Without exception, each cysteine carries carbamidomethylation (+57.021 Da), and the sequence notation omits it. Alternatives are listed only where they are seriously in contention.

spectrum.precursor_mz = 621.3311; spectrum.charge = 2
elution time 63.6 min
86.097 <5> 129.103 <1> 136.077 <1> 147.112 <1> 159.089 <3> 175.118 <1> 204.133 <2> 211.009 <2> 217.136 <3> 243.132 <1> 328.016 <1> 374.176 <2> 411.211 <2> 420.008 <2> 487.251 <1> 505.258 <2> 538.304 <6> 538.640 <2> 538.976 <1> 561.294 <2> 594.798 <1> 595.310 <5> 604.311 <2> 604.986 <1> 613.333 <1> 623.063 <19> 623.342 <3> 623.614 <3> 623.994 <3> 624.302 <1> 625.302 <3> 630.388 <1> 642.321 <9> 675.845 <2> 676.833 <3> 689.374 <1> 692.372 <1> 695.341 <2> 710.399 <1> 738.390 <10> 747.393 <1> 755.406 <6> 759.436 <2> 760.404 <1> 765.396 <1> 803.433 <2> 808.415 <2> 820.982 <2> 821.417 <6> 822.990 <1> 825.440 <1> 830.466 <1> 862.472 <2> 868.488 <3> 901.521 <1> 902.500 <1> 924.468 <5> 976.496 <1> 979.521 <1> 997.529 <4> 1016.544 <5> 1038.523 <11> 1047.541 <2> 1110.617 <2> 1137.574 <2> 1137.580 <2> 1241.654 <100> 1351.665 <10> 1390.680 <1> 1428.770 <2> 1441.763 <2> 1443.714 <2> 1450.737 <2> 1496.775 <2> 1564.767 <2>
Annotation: y1 +K (147.112); y2 +G (204.133); y5 +SVD (505.258); y6 +H (642.321); y7 +I (755.406); y8 +L (868.488); y9 +E (997.529); y10 +L (1110.617); b3 +MLE (374.176); b4 +L (487.251); b9 (1038.523); y1-H2O (129.103); y6-H2O (624.302); y6-NH3 (625.302); y7-NH3 (738.390); y9-H2O (979.521); a2 (217.136); precursor (1241.654); imm. L/I (86.097)
Proposed sequence: MLELIHSVDGK
Probability correct: 0.99
Lower-ranked matches: none in contention
Formula: C54H92N14O17S; Mass error: -0.7 ppm; Matched intensity: 55%; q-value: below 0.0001; Measured neutral mass: 1240.648 Da

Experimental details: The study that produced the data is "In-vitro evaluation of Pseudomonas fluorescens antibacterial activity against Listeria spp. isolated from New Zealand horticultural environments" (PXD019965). Sample source (organism): Pseudomonas fluorescens. Cultures grown 24 h in BHI broth, pelleted; whole-cell lysates urea-denatured, cysteines alkylated with iodoacetamide, trypsin digested; nanoLC-MS/MS on TripleTOF 6600 with information-dependent acquisition, ProteinPilot search against UniProt P. fluorescens. Conditions of this sample: material: cells; medium: BHI broth; time: 24 h growth; extract: whole-cell lysate, tryptic digest. The protein sample was treated with trypsin for digestion. Spectrometer: TripleTOF 6600.